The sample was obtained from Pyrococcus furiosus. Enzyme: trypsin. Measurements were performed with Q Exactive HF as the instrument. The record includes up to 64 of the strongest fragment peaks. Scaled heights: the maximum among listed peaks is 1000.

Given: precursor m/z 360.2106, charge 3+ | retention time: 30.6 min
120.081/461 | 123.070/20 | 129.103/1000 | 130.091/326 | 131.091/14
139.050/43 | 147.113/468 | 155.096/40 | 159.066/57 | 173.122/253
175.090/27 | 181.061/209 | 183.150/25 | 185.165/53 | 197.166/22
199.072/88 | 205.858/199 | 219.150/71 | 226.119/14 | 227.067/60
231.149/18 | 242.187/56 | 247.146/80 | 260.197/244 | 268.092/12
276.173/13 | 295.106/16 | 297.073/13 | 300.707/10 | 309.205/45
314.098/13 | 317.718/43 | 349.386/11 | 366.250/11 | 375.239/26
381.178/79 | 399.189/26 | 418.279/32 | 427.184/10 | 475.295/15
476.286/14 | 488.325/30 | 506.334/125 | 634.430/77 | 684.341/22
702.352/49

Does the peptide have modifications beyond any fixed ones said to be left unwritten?
No reportable modification.

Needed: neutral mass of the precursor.
Using (m/z − 1.00728) × 3, the mass is 1077.610 Da.

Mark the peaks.
immonium F (120.081), y1-H2O (129.103), y1 (147.113), b2-H2O (227.067), y2-H2O (242.187), y2 (260.197), y5-NH3++ (309.205), b3-H2O (314.098), y5++ (317.718), int(KFV) (375.239), b4-H2O (427.184), y8++ (475.295), int(SIKF) (476.286), y4-H2O (488.325), y4 (506.334), y5 (634.430), b6-H2O (702.352)

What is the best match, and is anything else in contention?
EDSIKFVLK - high

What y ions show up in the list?
y1, y2, y4, y5 and y8.

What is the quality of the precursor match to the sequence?
Computed m/z 360.2096, giving +2.7 ppm error.